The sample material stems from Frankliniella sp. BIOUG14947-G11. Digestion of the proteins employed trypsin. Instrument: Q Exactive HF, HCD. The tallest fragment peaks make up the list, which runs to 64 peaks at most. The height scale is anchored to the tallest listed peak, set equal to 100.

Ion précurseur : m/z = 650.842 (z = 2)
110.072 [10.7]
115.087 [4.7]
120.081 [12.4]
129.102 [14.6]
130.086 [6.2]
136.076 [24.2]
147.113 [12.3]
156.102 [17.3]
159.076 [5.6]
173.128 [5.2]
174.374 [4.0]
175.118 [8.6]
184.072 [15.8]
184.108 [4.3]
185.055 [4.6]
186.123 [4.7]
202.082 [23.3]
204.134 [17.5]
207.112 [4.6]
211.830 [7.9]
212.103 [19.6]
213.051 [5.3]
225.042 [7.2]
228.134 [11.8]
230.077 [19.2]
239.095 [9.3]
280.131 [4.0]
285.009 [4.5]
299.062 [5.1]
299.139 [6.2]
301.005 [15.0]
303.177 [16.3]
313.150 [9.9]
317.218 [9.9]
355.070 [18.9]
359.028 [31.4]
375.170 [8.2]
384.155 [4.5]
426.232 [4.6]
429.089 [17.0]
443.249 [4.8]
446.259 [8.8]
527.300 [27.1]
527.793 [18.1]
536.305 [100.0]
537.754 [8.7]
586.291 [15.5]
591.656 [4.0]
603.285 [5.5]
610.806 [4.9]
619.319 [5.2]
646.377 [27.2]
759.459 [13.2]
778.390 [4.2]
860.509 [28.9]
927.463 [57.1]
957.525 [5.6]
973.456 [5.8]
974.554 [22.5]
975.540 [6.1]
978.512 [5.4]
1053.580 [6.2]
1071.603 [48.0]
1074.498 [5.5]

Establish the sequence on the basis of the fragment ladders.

The uncharged mass of the precursor at m/z 650.842 (2+) is 1299.669 Da.

y ions: C-terminus first, starting mass water plus a proton (19.018):
y1 147.113: +128.095 = K
y2 204.134: +57.021 = G
y3 317.218: +113.084 = L/I
y4 446.259: +129.041 = E
y ion 646.377: +200.118 = a gap that may be L/I + S, or T + V (this step gives no order)
y ion 759.459: +113.082 = L/I
y ion 860.509: +101.050 = T
y ion 974.554: +114.045 = N
y ion 1071.603: +97.049 = P
Final y -> MH+: 229.07 = a gap that may be D + N (this step gives no order)

Sequence with mass gaps: [229.07]PNTL[200.118]ELGK. L stands for leucine or isoleucine, which have the same mass.

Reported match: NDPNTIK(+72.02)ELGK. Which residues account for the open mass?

The gap of 229.07 is ND, calculated 229.070.
The gap of 200.118 is K(+72.02), calculated 200.116.
Calculated mass 1299.667 Da; observed 1299.669 Da.

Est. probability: 90%
What each peak is: 129.102 (y1-H2O), 130.086 (y1-NH3), 147.113 (y1), 184.108 (int PN-CO), 186.123 (y2-H2O), 202.082 (a2), 204.134 (y2), 212.103 (int PN), 213.051 (b2-NH3), 230.077 (b2), 313.150 (int PNT), 317.218 (y3), 426.232 (int PNTI), 443.249 (int IK(+72.02)E), 446.259 (y4), 527.300 (y9-H2O++), 527.793 (y9-NH3++), 536.305 (y9++), 646.377 (y5), 759.459 (y6), 860.509 (y7), 957.525 (y8-NH3), 974.554 (y8), 1071.603 (y9)